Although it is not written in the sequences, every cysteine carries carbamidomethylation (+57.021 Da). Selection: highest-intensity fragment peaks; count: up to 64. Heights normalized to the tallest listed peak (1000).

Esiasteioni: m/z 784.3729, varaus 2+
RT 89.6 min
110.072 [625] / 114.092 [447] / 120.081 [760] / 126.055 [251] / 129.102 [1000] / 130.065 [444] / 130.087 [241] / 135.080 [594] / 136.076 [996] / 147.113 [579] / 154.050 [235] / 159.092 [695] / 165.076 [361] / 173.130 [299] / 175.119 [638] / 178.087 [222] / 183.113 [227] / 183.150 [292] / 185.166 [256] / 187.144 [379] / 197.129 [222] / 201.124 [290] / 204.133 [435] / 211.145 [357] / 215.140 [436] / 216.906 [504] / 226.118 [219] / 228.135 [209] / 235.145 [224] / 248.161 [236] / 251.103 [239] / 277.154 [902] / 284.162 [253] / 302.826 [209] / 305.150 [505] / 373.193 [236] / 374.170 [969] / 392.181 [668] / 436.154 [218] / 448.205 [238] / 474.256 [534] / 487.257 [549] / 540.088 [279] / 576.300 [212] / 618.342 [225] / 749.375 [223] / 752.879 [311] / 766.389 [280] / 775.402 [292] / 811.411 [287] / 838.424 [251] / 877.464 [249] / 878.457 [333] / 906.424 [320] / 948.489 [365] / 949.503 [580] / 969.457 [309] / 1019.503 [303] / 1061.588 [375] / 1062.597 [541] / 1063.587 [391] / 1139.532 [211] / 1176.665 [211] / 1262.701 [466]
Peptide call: unidentified
Neutral mass: 1566.731 Da

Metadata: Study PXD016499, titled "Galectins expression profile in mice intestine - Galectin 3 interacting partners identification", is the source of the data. Sample species: Mus musculus. Conditions of this sample: strain: C57BL/6; material: jejunum enterocytes. Proteins were cut into peptides with trypsin. Fragmented by HCD.